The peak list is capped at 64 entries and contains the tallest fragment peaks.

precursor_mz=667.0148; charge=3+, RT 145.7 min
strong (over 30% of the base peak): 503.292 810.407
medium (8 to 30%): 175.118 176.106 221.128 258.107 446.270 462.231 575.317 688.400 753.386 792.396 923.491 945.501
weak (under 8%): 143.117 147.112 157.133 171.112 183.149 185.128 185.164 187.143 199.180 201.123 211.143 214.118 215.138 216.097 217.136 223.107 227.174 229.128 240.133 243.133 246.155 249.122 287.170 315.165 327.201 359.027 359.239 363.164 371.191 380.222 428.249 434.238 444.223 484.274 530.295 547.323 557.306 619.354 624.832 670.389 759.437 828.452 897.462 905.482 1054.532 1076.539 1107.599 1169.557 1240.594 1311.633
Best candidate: FTGGVIIAADMLGSYGSLAR, probability 99%
Modified residues: none | Elemental formula: C89H143N23O27S | Calculated mass: 1998.0244 Da | Mass error: -0.9 ppm | Intensity explained: 81% | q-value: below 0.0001 | Residues the ladder does not order: F1-T2, S14-Y15
Fragment assignments: 810.41: y8, 503.29: y5, 923.49: y9, 753.39: y7, 945.50: b10, 175.12: y1, 575.32: b6, 688.40: b7, 792.40: y8-18, 462.23: b5, 258.11: int(AAD), 221.13: a2, 446.27: y4, 434.24: a5, 315.17: int(TGGV), 249.12: b2, 557.31: b6-18, 759.44: b8, 547.32: a6, 199.18: int(II-28), 201.12: int(SL), 1054.53: y10, 371.19: int(IAAD), 227.17: int(II), 1169.56: y11, 246.16: y2, 327.20: int(GGVI), 214.12: int(GGV), 670.39: b7-18, 216.10: int(TGG), 444.22: b5-18, 1076.54: b11, 185.13: int(IA), 359.24: y3, 1240.59: y12, 1311.63: y13, 143.12: int(LG-28), 905.48: y9-18, 171.11: int(LG), 229.13: y2-17, 157.13: int(IA-28), 363.16: b4

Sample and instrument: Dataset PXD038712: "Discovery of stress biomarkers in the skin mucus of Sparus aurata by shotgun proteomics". Sample from Sparus aurata. Sample details: material: skin mucus; treatment: hypoxia. Digest: trypsin. Spectra were acquired on Q Exactive.